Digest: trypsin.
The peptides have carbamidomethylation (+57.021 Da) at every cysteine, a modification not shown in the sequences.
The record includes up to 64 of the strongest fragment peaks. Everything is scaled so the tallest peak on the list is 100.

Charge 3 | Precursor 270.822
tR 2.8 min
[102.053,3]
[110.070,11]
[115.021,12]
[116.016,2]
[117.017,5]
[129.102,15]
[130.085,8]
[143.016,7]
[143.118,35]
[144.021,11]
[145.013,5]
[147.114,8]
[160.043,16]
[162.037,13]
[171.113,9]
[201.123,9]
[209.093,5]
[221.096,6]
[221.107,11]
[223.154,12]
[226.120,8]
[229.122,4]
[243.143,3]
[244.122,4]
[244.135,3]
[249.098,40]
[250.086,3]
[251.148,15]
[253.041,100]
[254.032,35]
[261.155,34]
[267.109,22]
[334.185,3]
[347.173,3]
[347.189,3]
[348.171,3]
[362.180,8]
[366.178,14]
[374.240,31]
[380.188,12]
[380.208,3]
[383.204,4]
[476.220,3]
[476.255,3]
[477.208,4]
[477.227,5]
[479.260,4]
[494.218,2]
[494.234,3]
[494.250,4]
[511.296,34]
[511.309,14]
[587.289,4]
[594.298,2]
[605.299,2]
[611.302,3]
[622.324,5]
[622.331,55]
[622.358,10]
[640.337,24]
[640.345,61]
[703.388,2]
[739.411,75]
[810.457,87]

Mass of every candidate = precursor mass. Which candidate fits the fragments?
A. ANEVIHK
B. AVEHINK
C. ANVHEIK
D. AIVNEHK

B, i.e. AVEHINK. The b and y ion matches total 2 for A, 7 for B, 2 for C and 2 for D.

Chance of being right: 0.99
Peak identities:
110.070  immonium H
129.102  y(1)-H2O+
130.085  y(1)-NH3+
143.118  a(2)+
147.114  y(1)+
171.113  b(2)+
261.155  y(2)+
366.178  internal VEH
374.240  y(3)+
479.260  internal VEHI
494.234  internal EHIN
511.296  y(4)+
622.331  y(5)-H2O+
640.345  y(5)+
739.411  y(6)+